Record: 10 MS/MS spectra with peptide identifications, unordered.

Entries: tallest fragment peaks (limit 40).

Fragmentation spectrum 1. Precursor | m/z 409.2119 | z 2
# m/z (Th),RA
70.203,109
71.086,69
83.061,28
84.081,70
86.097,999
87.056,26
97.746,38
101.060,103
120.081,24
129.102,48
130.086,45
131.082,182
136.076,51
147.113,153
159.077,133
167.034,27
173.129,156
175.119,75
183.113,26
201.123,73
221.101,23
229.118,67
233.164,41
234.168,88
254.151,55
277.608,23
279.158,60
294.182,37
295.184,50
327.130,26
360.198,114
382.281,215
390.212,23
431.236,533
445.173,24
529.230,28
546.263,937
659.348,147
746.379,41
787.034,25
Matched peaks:
86.10,immonium L/I
546.26,y_5
431.24,y_4
131.08,a_2
173.13,int(SI-CO)
659.35,y_6
159.08,b_2
360.20,y_3
175.12,y_1
201.12,int(SI)
229.12,int(ID)
254.15,b_3-H2O
746.38,y_7
183.11,int(SI-H2O)
87.06,immonium N
Proposed peptides:
  ASIDAANR (0.99)
Mods: none
Error: +0.3 ppm
Protein: Protein involved in gliding motility SprD (SAMN05444388_108159, A0A1M5RII7)
Order not shown by the fragments: A6-N7

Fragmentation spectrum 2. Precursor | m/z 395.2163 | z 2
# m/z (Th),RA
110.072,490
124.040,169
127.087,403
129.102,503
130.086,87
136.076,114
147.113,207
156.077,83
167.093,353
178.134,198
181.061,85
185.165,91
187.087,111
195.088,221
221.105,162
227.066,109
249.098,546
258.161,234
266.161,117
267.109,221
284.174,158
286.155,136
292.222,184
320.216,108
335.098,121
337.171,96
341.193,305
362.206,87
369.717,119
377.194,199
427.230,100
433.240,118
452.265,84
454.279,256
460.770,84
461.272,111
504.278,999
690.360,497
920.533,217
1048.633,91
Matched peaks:
504.28,y_6
129.10,y_1-H2O
690.36,y_7
258.16,a_2
147.11,y_1
286.16,b_2
433.24,y_5
337.17,y_7-NH3++
130.09,y_1-NH3
362.21,y_4
Proposed peptides:
  VWAAGGTK (0.99)
Mods: none
Error: -0.1 ppm
Protein: PKD-like domain-containing protein (SAMN05444388_101533, A0A1M5GRZ9)
Order not shown by the fragments: G5-T7

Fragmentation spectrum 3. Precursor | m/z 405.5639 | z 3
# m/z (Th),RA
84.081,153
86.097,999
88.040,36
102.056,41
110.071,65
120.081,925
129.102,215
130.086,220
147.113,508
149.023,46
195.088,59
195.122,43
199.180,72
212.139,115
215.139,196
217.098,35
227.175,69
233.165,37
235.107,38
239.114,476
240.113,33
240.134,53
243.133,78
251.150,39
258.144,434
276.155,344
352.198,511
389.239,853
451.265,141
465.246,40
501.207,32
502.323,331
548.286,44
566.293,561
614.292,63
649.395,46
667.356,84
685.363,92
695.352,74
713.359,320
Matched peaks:
86.10,immonium L/I
120.08,immonium F
389.24,y_3
566.29,b_5
352.20,b_3
147.11,y_1
239.11,b_2
258.14,y_2-H2O
276.16,y_2
502.32,y_4
713.36,b_6
130.09,y_1-NH3
129.10,y_1-H2O
215.14,int(LE-CO)
84.08,immonium K-NH3
451.27,b_4
685.36,a_6
243.13,int(LE)
695.35,b_6-H2O
199.18,int(LL-CO)
227.18,int(LL)
110.07,immonium H
649.40,y_5
548.29,b_5-H2O
195.12,y_3++
102.06,immonium E
465.25,int(HLVD)
251.15,int(HL)
88.04,immonium D
Proposed peptides:
  THLVDFLLEK (0.99)
Mods: none
Error: -0.7 ppm
Protein: Uncharacterized conserved protein YbbC, DUF1343 family (SAMN05444388_102378, A0A1M5J472)
Order not shown by the fragments: T1-H2

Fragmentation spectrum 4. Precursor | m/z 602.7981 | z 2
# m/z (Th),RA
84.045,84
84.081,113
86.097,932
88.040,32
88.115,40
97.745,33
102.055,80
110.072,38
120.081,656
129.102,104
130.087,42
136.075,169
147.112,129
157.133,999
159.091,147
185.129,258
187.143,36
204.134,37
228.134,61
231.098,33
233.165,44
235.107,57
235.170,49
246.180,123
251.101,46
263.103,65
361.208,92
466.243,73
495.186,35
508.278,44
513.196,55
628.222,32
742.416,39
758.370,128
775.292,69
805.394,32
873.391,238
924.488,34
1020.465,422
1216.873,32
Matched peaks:
157.13,a_2
86.10,immonium L/I
120.08,immonium F
1020.47,y_8
185.13,b_2
873.39,y_7
136.08,immonium Y
147.11,y_1
758.37,y_6
246.18,y_2
84.08,immonium K-NH3
129.10,y_1-H2O
361.21,y_3
263.10,int(FD)
235.11,int(FD-CO)
513.20,int(FDSY)
251.10,int(SY)
508.28,y_4
130.09,y_1-NH3
88.04,immonium D
Proposed peptides:
  AIFDSYFDVK (0.99)
Mods: none
Error: +0.4 ppm
Protein: DUF3347 domain-containing protein (Fjoh_3064, A5FFD9)
Order not shown by the fragments: A1-I2, S5-Y6

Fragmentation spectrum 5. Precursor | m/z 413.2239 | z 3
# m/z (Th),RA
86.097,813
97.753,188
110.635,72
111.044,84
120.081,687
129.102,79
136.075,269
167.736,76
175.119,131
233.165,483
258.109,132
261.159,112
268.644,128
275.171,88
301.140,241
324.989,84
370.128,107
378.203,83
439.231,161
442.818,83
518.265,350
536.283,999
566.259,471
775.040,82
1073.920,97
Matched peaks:
536.28,y_4
86.10,immonium L/I
120.08,immonium F
233.17,a_2
518.27,b_4
136.08,immonium Y
439.23,y_3
258.11,int(EQ)
175.12,y_1
268.64,y_4++
261.16,b_2
Proposed peptides:
  LFEQLAPTYR (0.99)
Mods: none
Error: -0.3 ppm
Order not shown by the fragments: L1-F2, E3-Q4, L5-A6, T8-Y9

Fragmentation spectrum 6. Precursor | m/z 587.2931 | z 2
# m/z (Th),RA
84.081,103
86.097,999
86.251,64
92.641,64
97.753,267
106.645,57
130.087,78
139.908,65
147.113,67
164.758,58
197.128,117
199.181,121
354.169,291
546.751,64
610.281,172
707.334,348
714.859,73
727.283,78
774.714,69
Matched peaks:
86.10,immonium L/I
707.33,y_6
354.17,b_3
610.28,y_5
197.13,a_2
84.08,immonium K-NH3
130.09,y_1-NH3
147.11,y_1
Proposed peptides:
  [Gln->pyro-Glu]-QLELPYGQDK (0.90)
Mods: cyclisation to pyroglutamate on the N-terminus
Error: +0.2 ppm
Protein: Beta-glucosidase (SAMN05444388_104196, A0A1M5MJ83)
Order not shown by the fragments: Q1-E3, Y6-D9

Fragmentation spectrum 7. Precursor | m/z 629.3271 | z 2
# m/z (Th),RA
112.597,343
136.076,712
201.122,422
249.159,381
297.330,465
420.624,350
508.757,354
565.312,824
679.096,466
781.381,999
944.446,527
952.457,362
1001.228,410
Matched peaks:
781.38,y_6
565.31,y_4
136.08,immonium Y
944.45,y_7
201.12,b_2
Proposed peptides:
  LSLYTDYLNR (0.90)
Mods: none
Error: -0.4 ppm
Order not shown by the fragments: L1-S2, T5-D6, Y7-R10

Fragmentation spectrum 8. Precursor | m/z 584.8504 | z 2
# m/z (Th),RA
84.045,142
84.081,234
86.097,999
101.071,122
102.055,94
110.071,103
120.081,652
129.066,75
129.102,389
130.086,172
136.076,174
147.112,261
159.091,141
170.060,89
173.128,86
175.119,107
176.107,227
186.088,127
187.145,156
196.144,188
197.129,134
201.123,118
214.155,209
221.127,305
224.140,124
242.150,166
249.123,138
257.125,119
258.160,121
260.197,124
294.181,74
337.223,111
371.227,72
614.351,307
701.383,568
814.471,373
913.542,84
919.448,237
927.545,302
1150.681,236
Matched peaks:
86.10,immonium L/I
701.38,y_6
129.10,y_1-H2O
814.47,y_7
614.35,y_5
927.55,y_8
147.11,y_1
84.08,immonium K-NH3
214.16,a_2
130.09,y_1-NH3
242.15,b_2
84.05,immonium E-H2O
224.14,b_2-H2O
260.20,y_2
101.07,a_1
201.12,int(IS)
337.22,b_3-H2O
102.06,immonium E
173.13,int(IS-CO)
371.23,y_3-NH3
Proposed peptides:
  QILISPEQIK (0.95)
Mods: none
Error: -0.1 ppm
Order not shown by the fragments: Q1-I2, P6-Q8

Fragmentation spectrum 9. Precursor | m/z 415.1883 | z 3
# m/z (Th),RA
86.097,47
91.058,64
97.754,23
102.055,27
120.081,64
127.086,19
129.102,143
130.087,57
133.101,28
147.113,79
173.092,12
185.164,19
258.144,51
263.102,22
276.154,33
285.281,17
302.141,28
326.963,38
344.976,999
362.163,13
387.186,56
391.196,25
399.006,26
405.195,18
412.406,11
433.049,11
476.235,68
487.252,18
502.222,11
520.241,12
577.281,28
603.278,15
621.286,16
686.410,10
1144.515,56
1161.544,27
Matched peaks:
129.10,y_1-H2O
147.11,y_1
476.24,y_4
120.08,immonium F
130.09,y_1-NH3
387.19,y_3-H2O
258.14,y_2-H2O
276.15,y_2
577.28,y_5
102.06,immonium E
391.20,b_3
405.20,y_3
603.28,b_5-CH4SO
520.24,b_4
502.22,b_4-H2O
Proposed peptides:
  KFDEM[Oxidation]TAEEK (0.99)
Mods: oxidation on M5
Error: -0.6 ppm
Protein: Aminopeptidase (SAMN05444388_101787, A0A1M6Q3V5)
Order not shown by the fragments: K1-D3

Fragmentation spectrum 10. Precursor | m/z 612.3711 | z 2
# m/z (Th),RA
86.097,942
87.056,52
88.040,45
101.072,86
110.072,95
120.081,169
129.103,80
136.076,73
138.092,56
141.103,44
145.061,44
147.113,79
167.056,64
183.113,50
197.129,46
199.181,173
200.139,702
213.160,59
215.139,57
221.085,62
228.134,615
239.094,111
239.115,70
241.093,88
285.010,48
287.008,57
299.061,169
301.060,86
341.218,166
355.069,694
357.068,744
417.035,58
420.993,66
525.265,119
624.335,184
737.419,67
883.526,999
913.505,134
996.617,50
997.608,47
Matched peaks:
883.53,y_8
86.10,immonium L/I
200.14,a_2
228.13,b_2
624.34,int(PAVEQV)
341.22,b_3
525.27,int(PAVEQ)
101.07,immonium Q
129.10,y_1-H2O
147.11,y_1
737.42,b_7
213.16,int(VI)
87.06,a_1
996.62,y_9
Proposed peptides:
  NIIPAVEQVIK (0.90)
Mods: none
Error: -0.7 ppm
Protein: Amidohydrolase (SAMN05444388_10273, A0A1M5IFA1)
Order not shown by the fragments: N1-I2, P4-E7, Q8-I10

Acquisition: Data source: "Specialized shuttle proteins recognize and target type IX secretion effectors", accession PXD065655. organism=Flavobacterium johnsoniae. The study asks which PorP/SprF-like shuttle proteins recognize Type B C-terminal domains (CTDs) of type IX secretion substrates in Flavobacterium johnsoniae. Strains producing sfGFP fused to various CTDs, or periplasmic sfGFP as a control, were cross-linked and anti-GFP pull-downs were analysed by label-free quantitative proteomics, with three biological replicates each injected three times. enzyme=trypsin. Instrument for these spectra: Q Exactive Plus. Fragment peaks have been charge-reduced to 1+ wherever their charge could be determined.